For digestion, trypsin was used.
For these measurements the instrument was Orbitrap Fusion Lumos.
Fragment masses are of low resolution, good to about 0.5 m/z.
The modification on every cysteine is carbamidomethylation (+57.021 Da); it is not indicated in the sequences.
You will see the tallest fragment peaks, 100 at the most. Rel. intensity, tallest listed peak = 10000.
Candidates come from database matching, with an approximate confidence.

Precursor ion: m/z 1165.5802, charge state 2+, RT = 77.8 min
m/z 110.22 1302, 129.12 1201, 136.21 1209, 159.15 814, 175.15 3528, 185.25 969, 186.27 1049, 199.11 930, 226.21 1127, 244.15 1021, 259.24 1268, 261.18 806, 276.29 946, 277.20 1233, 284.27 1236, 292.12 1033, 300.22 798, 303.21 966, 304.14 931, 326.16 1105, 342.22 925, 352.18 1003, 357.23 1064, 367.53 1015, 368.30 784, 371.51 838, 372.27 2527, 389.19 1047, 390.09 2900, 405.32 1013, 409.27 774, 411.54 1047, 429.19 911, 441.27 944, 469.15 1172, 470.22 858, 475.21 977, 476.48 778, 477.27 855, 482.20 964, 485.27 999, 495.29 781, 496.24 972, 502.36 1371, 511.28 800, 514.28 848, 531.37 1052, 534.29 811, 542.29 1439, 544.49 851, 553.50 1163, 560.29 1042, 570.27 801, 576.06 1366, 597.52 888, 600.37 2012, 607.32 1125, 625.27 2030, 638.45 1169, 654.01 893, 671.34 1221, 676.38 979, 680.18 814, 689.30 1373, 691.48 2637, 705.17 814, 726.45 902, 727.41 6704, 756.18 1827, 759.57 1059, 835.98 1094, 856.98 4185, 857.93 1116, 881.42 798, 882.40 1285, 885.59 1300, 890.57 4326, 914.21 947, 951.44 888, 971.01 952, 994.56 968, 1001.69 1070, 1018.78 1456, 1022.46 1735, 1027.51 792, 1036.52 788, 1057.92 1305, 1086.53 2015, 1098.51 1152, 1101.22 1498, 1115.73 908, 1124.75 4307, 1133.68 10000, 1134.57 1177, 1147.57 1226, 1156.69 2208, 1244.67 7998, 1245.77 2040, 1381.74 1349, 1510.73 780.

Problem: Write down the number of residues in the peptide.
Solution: 19 residues long.

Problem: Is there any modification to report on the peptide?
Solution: Yes, it bears oxidation on M2.

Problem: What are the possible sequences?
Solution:
* EM[+15.9949]LLDAMEHPEKYPQLTIR - confident

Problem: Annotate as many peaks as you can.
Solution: {"175.15": "y_1", "389.19": "y_3", "502.36": "y_4", "727.41": "y_6", "890.57": "y_7", "1147.57": "y_9", "1244.67": "y_10", "1381.74": "y_11", "691.48": "y_11^2", "1510.73": "y_12", "856.98": "y_14^2", "971.01": "y_16^2", "1027.51": "y_17^2", "1101.22": "y_18^2", "277.20": "b_2", "390.09": "b_3", "689.30": "b_6", "1086.53": "b_9", "600.37": "b_5-H2O", "671.34": "b_6-H2O", "475.21": "a_4", "372.27": "y_3-NH3 or b_3-H2O", "485.27": "b_4-H2O or y_4-NH3", "1156.69": "prec-H2O^2", "110.22": "imm. H", "136.21": "imm. Y", "1245.77": "y_10 isotope"}

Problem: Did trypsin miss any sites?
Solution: Yes; the enzyme missed 1, after K12.

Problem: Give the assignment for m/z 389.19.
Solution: The ion observed at m/z 389.19 is y_3. It represents the last 3 residues (TIR), charge 1+.